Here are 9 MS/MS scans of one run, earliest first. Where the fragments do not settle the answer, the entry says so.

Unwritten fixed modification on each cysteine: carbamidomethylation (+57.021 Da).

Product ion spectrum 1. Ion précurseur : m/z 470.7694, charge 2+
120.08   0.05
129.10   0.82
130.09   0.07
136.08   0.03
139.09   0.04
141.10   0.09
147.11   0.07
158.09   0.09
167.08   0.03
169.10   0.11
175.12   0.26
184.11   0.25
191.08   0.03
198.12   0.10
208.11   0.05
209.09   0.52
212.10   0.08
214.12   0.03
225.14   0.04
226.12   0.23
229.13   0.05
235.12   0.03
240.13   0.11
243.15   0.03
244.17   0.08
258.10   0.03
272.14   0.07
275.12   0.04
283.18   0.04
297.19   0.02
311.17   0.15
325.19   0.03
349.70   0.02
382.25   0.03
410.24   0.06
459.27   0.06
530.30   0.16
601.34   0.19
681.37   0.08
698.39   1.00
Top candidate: NKPAAAVNR, very high
Interpreted peaks:
120.08   0.05 n/a
129.10   0.82 n/a
130.09   0.07 n/a
136.08   0.03 n/a
139.09   0.04 n/a
141.10   0.09 internal PA-CO
147.11   0.07 n/a
158.09   0.09 y1-NH3
167.08   0.03 n/a
169.10   0.11 internal PA
175.12   0.26 y1
184.11   0.25 n/a
191.08   0.03 n/a
198.12   0.10 n/a
208.11   0.05 n/a
209.09   0.52 n/a
212.10   0.08 n/a
214.12   0.03 internal VN
225.14   0.04 b2-H2O
226.12   0.23 b2-NH3
229.13   0.05 n/a
235.12   0.03 n/a
240.13   0.11 internal PAA
243.15   0.03 b2
244.17   0.08 n/a
258.10   0.03 n/a
272.14   0.07 y2-NH3
275.12   0.04 n/a
283.18   0.04 n/a
297.19   0.02 internal KPA
311.17   0.15 internal PAAA
325.19   0.03 n/a
349.70   0.02 y7²⁺
382.25   0.03 n/a
410.24   0.06 internal PAAAV
459.27   0.06 y4
530.30   0.16 y5
601.34   0.19 y6
681.37   0.08 y7-NH3
698.39   1.00 y7

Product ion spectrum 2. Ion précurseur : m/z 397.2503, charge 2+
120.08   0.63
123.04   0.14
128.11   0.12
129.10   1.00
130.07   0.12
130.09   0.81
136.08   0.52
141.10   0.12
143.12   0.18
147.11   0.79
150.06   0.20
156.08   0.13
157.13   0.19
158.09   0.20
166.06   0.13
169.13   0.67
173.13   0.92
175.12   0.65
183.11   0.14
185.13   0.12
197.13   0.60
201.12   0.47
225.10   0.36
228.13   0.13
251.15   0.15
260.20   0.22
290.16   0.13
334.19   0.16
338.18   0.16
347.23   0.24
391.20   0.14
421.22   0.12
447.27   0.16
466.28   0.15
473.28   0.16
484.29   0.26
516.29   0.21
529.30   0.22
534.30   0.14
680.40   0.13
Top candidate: [Delta:H(2)C(2)]-LGIHSLK, moderate
Interpreted peaks:
120.08   0.63 n/a
123.04   0.14 n/a
128.11   0.12 n/a
129.10   1.00 y1-H2O
130.07   0.12 n/a
130.09   0.81 y1-NH3
136.08   0.52 n/a
141.10   0.12 n/a
143.12   0.18 n/a
147.11   0.79 y1
150.06   0.20 n/a
156.08   0.13 n/a
157.13   0.19 n/a
158.09   0.20 n/a
166.06   0.13 n/a
169.13   0.67 a2
173.13   0.92 n/a
175.12   0.65 n/a
183.11   0.14 n/a
185.13   0.12 n/a
197.13   0.60 b2
201.12   0.47 n/a
225.10   0.36 n/a
228.13   0.13 n/a
251.15   0.15 n/a
260.20   0.22 y2
290.16   0.13 n/a
334.19   0.16 n/a
338.18   0.16 internal IHS
347.23   0.24 y3
391.20   0.14 n/a
421.22   0.12 n/a
447.27   0.16 b4
466.28   0.15 y4-H2O
473.28   0.16 n/a
484.29   0.26 y4
516.29   0.21 b5-H2O
529.30   0.22 n/a
534.30   0.14 b5
680.40   0.13 n/a

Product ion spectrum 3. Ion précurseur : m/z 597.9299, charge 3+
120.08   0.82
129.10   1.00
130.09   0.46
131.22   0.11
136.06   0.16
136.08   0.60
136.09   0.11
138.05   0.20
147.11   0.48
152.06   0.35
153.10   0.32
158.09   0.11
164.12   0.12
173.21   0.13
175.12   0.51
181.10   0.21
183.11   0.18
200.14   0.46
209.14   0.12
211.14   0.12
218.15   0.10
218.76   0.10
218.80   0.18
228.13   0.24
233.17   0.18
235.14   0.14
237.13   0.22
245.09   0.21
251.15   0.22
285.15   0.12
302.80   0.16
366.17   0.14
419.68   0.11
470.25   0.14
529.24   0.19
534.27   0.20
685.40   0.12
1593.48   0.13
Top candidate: HLDYHGDMANYEQAK, high
Interpreted peaks:
120.08   0.82 n/a
129.10   1.00 y1-H2O
130.09   0.46 y1-NH3
131.22   0.11 n/a
136.06   0.16 n/a
136.08   0.60 immonium Y
136.09   0.11 n/a
138.05   0.20 n/a
147.11   0.48 y1
152.06   0.35 n/a
153.10   0.32 n/a
158.09   0.11 n/a
164.12   0.12 n/a
173.21   0.13 n/a
175.12   0.51 n/a
181.10   0.21 n/a
183.11   0.18 n/a
200.14   0.46 y2-H2O
209.14   0.12 n/a
211.14   0.12 n/a
218.15   0.10 y2
218.76   0.10 n/a
218.80   0.18 n/a
228.13   0.24 n/a
233.17   0.18 n/a
235.14   0.14 n/a
237.13   0.22 n/a
245.09   0.21 n/a
251.15   0.22 b2
285.15   0.12 n/a
302.80   0.16 n/a
366.17   0.14 b3
419.68   0.11 b7²⁺
470.25   0.14 n/a
529.24   0.19 b4
534.27   0.20 n/a
685.40   0.12 n/a
1593.48   0.13 n/a

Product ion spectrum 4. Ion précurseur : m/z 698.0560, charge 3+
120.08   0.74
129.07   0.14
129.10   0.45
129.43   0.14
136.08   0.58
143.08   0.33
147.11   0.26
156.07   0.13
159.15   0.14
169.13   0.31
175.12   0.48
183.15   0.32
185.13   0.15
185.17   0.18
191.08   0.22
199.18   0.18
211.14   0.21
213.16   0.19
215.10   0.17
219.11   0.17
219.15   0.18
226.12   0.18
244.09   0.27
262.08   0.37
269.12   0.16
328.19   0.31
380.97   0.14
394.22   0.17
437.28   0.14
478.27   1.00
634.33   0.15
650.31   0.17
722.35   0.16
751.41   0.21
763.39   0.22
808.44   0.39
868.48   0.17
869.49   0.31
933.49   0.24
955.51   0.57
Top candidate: AGHKPVALVGGATGLIGDPSFK, high
Interpreted peaks:
120.08   0.74 immonium F
129.07   0.14 b2
129.10   0.45 y1-H2O
129.43   0.14 n/a
136.08   0.58 n/a
143.08   0.33 n/a
147.11   0.26 y1
156.07   0.13 n/a
159.15   0.14 n/a
169.13   0.31 n/a
175.12   0.48 n/a
183.15   0.32 n/a
185.13   0.15 n/a
185.17   0.18 n/a
191.08   0.22 n/a
199.18   0.18 n/a
211.14   0.21 n/a
213.16   0.19 n/a
215.10   0.17 n/a
219.11   0.17 n/a
219.15   0.18 n/a
226.12   0.18 n/a
244.09   0.27 n/a
262.08   0.37 n/a
269.12   0.16 n/a
328.19   0.31 n/a
380.97   0.14 n/a
394.22   0.17 b4
437.28   0.14 b9²⁺
478.27   1.00 y4
634.33   0.15 n/a
650.31   0.17 y6
722.35   0.16 n/a
751.41   0.21 n/a
763.39   0.22 y7
808.44   0.39 n/a
868.48   0.17 n/a
869.49   0.31 n/a
933.49   0.24 y9
955.51   0.57 n/a

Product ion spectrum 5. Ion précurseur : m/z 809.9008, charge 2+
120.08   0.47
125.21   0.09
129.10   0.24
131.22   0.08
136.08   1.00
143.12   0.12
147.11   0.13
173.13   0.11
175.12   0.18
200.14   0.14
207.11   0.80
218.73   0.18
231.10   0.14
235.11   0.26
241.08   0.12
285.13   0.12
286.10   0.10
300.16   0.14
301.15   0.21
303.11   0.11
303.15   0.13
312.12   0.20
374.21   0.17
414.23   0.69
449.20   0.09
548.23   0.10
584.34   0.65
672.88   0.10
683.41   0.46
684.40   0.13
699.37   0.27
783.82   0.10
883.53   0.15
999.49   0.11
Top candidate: AYEENETVVGIIN[Ammonia-loss]GK, moderate
Interpreted peaks:
120.08   0.47 n/a
125.21   0.09 n/a
129.10   0.24 y1-H2O
131.22   0.08 n/a
136.08   1.00 immonium Y
143.12   0.12 n/a
147.11   0.13 y1
173.13   0.11 n/a
175.12   0.18 n/a
200.14   0.14 n/a
207.11   0.80 a2
218.73   0.18 n/a
231.10   0.14 internal ET
235.11   0.26 b2
241.08   0.12 n/a
285.13   0.12 n/a
286.10   0.10 n/a
300.16   0.14 n/a
301.15   0.21 y3
303.11   0.11 n/a
303.15   0.13 n/a
312.12   0.20 n/a
374.21   0.17 n/a
414.23   0.69 y4
449.20   0.09 n/a
548.23   0.10 n/a
584.34   0.65 y6
672.88   0.10 n/a
683.41   0.46 y7
684.40   0.13 n/a
699.37   0.27 n/a
783.82   0.10 n/a
883.53   0.15 y9
999.49   0.11 n/a

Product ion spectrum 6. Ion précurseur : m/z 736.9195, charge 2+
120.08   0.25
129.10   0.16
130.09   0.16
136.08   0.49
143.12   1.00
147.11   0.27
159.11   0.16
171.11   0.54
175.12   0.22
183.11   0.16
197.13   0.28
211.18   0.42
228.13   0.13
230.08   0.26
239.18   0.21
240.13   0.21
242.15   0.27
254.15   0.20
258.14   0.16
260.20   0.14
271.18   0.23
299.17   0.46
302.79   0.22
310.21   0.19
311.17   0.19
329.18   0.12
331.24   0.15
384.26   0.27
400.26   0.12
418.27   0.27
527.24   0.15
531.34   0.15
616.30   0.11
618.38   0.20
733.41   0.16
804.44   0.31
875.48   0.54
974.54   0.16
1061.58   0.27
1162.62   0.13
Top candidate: GIAGLSVAADSLSAIK, very high
Interpreted peaks:
120.08   0.25 n/a
129.10   0.16 y1-H2O
130.09   0.16 y1-NH3
136.08   0.49 n/a
143.12   1.00 a2
147.11   0.27 y1
159.11   0.16 n/a
171.11   0.54 b2
175.12   0.22 n/a
183.11   0.16 n/a
197.13   0.28 n/a
211.18   0.42 n/a
228.13   0.13 n/a
230.08   0.26 n/a
239.18   0.21 n/a
240.13   0.21 internal GLS-H2O
242.15   0.27 b3
254.15   0.20 n/a
258.14   0.16 internal GLS
260.20   0.14 y2
271.18   0.23 a4
299.17   0.46 b4
302.79   0.22 n/a
310.21   0.19 n/a
311.17   0.19 n/a
329.18   0.12 internal AGLS
331.24   0.15 y3
384.26   0.27 n/a
400.26   0.12 y4-H2O
418.27   0.27 y4
527.24   0.15 n/a
531.34   0.15 n/a
616.30   0.11 n/a
618.38   0.20 y6
733.41   0.16 y7
804.44   0.31 y8
875.48   0.54 y9
974.54   0.16 y10
1061.58   0.27 y11
1162.62   0.13 n/a

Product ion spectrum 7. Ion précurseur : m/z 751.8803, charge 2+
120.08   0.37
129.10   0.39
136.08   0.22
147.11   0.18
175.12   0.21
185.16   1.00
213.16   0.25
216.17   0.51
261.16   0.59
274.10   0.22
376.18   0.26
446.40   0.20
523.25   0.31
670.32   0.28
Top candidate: VLSDASFIFFN[Deamidated]NK, high; alternatively VLSDASFIFFNN[Deamidated]K, very low
Too few site-determining ions to place the modification firmly.
Interpreted peaks, assuming the first:
120.08   0.37 immonium F
129.10   0.39 y1-H2O
136.08   0.22 n/a
147.11   0.18 y1
175.12   0.21 n/a
185.16   1.00 a2
213.16   0.25 b2
216.17   0.51 n/a
261.16   0.59 y2
274.10   0.22 n/a
376.18   0.26 y3
446.40   0.20 n/a
523.25   0.31 y4
670.32   0.28 y5

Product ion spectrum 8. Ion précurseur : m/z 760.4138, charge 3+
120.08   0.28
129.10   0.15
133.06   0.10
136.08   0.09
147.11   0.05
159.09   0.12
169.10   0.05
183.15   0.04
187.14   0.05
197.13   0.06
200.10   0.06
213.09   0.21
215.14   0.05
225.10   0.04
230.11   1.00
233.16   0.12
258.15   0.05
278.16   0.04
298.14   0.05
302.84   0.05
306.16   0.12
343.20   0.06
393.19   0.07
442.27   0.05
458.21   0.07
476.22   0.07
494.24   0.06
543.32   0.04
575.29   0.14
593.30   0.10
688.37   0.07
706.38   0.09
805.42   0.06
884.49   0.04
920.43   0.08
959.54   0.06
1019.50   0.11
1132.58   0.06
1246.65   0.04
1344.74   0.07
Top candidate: KEALTFDDVLLVPAHSTVLPN, very high
Interpreted peaks:
120.08   0.28 immonium F
129.10   0.15 n/a
133.06   0.10 y1
136.08   0.09 n/a
147.11   0.05 n/a
159.09   0.12 n/a
169.10   0.05 internal PA
183.15   0.04 n/a
187.14   0.05 internal LT-CO
197.13   0.06 internal VP
200.10   0.06 n/a
213.09   0.21 y2-NH3
215.14   0.05 internal LT
225.10   0.04 internal HS
230.11   1.00 y2
233.16   0.12 n/a
258.15   0.05 b2
278.16   0.04 n/a
298.14   0.05 n/a
302.84   0.05 n/a
306.16   0.12 internal PAH
343.20   0.06 y3
393.19   0.07 internal PAHS
442.27   0.05 b4
458.21   0.07 n/a
476.22   0.07 n/a
494.24   0.06 internal PAHST
543.32   0.04 b5
575.29   0.14 n/a
593.30   0.10 internal PAHSTV
688.37   0.07 n/a
706.38   0.09 n/a
805.42   0.06 b7
884.49   0.04 n/a
920.43   0.08 b8
959.54   0.06 n/a
1019.50   0.11 b9
1132.58   0.06 b10
1246.65   0.04 n/a
1344.74   0.07 b12

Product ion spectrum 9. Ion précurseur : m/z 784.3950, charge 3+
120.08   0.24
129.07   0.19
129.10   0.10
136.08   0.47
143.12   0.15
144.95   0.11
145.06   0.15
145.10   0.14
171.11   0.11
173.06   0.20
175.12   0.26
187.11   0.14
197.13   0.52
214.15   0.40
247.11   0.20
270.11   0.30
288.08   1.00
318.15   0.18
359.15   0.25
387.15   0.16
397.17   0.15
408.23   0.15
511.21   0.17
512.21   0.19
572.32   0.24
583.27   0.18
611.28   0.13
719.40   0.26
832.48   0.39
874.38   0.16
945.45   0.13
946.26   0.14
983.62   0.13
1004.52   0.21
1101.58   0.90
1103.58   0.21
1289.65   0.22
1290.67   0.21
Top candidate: QIN[Deamidated]GDVYTAVSTPGDLFFHIR, high
Interpreted peaks:
120.08   0.24 immonium F
129.07   0.19 n/a
129.10   0.10 n/a
136.08   0.47 immonium Y
143.12   0.15 internal AV-CO
144.95   0.11 n/a
145.06   0.15 internal N[Deamidated]G-CO
145.10   0.14 n/a
171.11   0.11 internal AV
173.06   0.20 internal N[Deamidated]G
175.12   0.26 y1
187.11   0.14 internal VS
197.13   0.52 n/a
214.15   0.40 a2
247.11   0.20 n/a
270.11   0.30 n/a
288.08   1.00 internal N[Deamidated]GD
318.15   0.18 n/a
359.15   0.25 n/a
387.15   0.16 internal N[Deamidated]GDV
397.17   0.15 b4-NH3
408.23   0.15 y3-NH3
511.21   0.17 b5-H2O
512.21   0.19 b5-NH3
572.32   0.24 y4
583.27   0.18 n/a
611.28   0.13 b6-NH3
719.40   0.26 y5
832.48   0.39 y6
874.38   0.16 b8-H2O
945.45   0.13 b9-H2O
946.26   0.14 n/a
983.62   0.13 n/a
1004.52   0.21 y8
1101.58   0.90 y9
1103.58   0.21 n/a
1289.65   0.22 y11
1290.67   0.21 n/a

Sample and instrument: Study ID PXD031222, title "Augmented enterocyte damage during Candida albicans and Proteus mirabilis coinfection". Species in the dataset: Candida albicans and Proteus mirabilis HI4320. Pellets were bead-beaten in SDS lysis buffer; supernatants were concentrated on C4 SPE. Proteins were reduced, alkylated, acetone-precipitated and digested with trypsin/LysC. Nano-LC on a 50 cm C18 column, positive ESI, Q Exactive HF data-dependent Top15 HCD, label-free. Conditions of this sample: strain: HI4320; medium: KBM cell culture medium; treatment: none (unconditioned medium); time: 5 h. The digestion used trypsin. The instrument used was Q Exactive HF.